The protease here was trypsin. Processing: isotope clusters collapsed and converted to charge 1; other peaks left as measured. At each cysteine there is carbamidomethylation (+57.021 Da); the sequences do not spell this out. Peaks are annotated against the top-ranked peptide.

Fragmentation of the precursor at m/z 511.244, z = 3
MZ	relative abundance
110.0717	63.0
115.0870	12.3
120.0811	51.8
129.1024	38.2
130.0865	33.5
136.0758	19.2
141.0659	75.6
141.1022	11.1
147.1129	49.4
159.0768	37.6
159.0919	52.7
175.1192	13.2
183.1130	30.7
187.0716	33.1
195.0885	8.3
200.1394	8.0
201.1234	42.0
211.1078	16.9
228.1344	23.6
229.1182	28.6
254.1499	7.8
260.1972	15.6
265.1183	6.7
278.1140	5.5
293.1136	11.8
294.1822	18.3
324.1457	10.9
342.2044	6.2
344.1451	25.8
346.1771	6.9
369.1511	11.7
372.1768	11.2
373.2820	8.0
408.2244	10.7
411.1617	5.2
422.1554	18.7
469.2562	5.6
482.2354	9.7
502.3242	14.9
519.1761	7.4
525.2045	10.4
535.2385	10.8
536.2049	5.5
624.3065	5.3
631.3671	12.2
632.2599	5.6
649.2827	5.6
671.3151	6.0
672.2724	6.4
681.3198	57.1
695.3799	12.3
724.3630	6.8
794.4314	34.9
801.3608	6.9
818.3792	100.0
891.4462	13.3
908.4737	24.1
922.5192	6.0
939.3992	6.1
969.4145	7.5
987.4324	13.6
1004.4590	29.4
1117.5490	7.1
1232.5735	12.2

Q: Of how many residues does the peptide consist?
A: Residues: 13.

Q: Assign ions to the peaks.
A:
818.3792 y7
110.0717 imm. H
681.3198 y6
159.0919 imm. W
120.0811 imm. F
147.1129 y1
201.1234 DL-CO internal
129.1024 y1-H2O
159.0768 a2
130.0865 y1-NH3
187.0716 b2
1004.4590 y8
229.1182 DL internal
344.1451 DLD internal
294.1822 y2
987.4324 y8-NH3
1232.5735 y10
324.1457 WH internal
408.2244 y3
195.0885 HG internal
1117.5490 y9
801.3608 y7-NH3
342.2044 LDL internal
411.1617 HGSE internal

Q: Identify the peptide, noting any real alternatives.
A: ADLDLWHGSENFK - almost certain, 99%

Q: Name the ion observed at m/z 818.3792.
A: Peak m/z 818.3792 -> y7: the last 7 residues (HGSENFK), charge 1+.

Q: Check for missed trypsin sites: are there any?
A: None.

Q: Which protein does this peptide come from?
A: E3 ubiquitin-protein ligase (LOC118262701, A0A9R0DUG3, Spodoptera frugiperda), residues 1924 to 1936 (not unique: other genes encoding it, 4).